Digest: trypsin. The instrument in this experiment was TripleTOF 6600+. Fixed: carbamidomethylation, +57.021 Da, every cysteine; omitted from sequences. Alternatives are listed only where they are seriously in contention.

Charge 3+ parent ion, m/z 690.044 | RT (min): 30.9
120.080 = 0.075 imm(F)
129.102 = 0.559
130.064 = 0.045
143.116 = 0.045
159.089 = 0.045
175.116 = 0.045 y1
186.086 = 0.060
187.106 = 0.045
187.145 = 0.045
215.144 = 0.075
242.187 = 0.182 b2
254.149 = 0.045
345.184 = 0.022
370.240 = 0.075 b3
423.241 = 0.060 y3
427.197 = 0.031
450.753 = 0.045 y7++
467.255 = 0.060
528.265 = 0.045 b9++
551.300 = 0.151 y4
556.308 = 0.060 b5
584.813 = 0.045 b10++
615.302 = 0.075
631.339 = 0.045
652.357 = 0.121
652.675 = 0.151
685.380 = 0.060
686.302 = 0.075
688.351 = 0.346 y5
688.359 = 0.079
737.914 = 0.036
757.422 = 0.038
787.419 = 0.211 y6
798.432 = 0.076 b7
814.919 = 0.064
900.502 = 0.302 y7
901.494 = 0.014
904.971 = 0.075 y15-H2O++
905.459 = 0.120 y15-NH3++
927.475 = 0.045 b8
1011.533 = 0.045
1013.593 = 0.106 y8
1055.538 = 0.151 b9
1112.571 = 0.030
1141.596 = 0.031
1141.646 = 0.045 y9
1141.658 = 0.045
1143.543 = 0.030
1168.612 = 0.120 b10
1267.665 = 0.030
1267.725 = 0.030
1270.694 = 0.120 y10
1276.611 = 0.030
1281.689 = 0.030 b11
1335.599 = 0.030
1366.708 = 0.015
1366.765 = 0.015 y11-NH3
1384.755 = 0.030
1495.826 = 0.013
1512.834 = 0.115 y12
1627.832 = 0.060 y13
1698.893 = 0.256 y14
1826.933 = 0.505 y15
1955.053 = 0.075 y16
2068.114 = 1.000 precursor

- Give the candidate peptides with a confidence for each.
  IKQADEIEQILVHQFTR (0.99)

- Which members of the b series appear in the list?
  b2, b3, b5, b7, b8, b9, b10 and b11.

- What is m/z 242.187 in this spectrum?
  The identity of the m/z 242.187 peak is b2: the first 2 residues (IK), charge 1+.

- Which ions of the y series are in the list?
  y1, y3, y4, y5, y6, y7, y8, y9, y10, y12, y13, y14, y15 and y16.